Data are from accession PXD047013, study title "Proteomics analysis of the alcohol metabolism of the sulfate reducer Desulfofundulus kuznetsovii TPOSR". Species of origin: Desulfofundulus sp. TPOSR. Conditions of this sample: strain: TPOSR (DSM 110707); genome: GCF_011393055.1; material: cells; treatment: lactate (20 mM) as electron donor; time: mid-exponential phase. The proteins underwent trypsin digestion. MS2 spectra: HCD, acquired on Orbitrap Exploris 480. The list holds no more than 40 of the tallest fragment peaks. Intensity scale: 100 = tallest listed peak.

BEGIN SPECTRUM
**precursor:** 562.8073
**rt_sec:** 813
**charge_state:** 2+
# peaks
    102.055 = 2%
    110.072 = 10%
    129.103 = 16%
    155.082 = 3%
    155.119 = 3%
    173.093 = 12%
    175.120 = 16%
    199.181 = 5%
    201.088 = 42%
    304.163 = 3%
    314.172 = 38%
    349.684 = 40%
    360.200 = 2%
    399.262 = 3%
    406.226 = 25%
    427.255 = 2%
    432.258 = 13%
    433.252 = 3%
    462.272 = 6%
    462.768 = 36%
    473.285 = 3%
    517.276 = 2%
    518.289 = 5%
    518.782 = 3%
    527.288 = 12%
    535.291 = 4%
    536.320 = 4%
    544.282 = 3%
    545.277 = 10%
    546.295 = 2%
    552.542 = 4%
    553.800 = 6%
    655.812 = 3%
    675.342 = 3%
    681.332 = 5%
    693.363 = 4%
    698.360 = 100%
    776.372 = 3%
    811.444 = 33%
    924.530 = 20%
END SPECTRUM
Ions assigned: 102.055 E immonium | 110.072 H immonium | 173.093 a2+ | 175.120 y1+ | 201.088 b2+ | 304.163 y2+ | 314.172 b3+ | 349.684 y5++ | 399.262 a4+ | 406.226 y6++ | 427.255 b4+ | 432.258 y3+ | 462.768 y7++ | 518.289 y8-H2O++ | 518.782 y8-NH3++ | 527.288 y8++ | 553.800 p-H2O++ | 675.342 b6-H2O+ | 681.332 y5-NH3+ | 693.363 b6+ | 698.360 y5+ | 811.444 y6+ | 924.530 y7+
First choice: AELLHEKER, probability 0.99
Molecular formula: C48H81N15O16; Monoisotopic mass: 1123.5986 Da; Error: +1.3 ppm; Share of listed intensity explained: 85%; Backbone bonds with an ion: 7 of 8; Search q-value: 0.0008; From protein: Small ribosomal subunit protein uS2 (rpsB, A0A6N7IQY3); Location: 135-143; Order taken from the database: H5-E6